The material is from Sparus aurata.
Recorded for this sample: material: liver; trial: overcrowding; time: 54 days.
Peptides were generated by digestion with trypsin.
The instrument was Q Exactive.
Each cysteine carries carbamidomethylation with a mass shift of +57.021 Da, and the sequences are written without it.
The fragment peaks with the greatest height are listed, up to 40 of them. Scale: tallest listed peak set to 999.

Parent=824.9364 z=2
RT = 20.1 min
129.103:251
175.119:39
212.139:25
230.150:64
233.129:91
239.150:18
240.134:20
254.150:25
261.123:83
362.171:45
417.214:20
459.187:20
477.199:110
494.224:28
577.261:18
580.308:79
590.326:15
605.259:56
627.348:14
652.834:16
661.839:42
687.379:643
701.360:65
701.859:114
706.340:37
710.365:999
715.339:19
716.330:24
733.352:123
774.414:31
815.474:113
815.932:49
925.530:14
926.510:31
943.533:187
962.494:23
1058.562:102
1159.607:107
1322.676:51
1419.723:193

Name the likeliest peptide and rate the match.
TKPYTDQKPGTSGLR
Confidence in the match: 0.99

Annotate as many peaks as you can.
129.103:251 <?>
175.119:39 <y1+>
212.139:25 <b2-H2O+>
230.150:64 <b2+>
233.129:91 <internal PY-CO>
239.150:18 <?>
240.134:20 <?>
254.150:25 <?>
261.123:83 <internal PY>
362.171:45 <internal PYT>
417.214:20 <?>
459.187:20 <?>
477.199:110 <internal PYTD>
494.224:28 <?>
577.261:18 <?>
580.308:79 <y11++>
590.326:15 <y6+>
605.259:56 <internal PYTDQ>
627.348:14 <?>
652.834:16 <b12++>
661.839:42 <y12++>
687.379:643 <y7+>
701.360:65 <y13-H2O++>
701.859:114 <?>
706.340:37 <b6+>
710.365:999 <y13++>
715.339:19 <?>
716.330:24 <?>
733.352:123 <internal PYTDQK>
774.414:31 <y14++>
815.474:113 <y8+>
815.932:49 <prec-H2O++>
925.530:14 <y9-H2O+>
926.510:31 <y9-NH3+>
943.533:187 <y9+>
962.494:23 <b8+>
1058.562:102 <y10+>
1159.607:107 <y11+>
1322.676:51 <y12+>
1419.723:193 <y13+>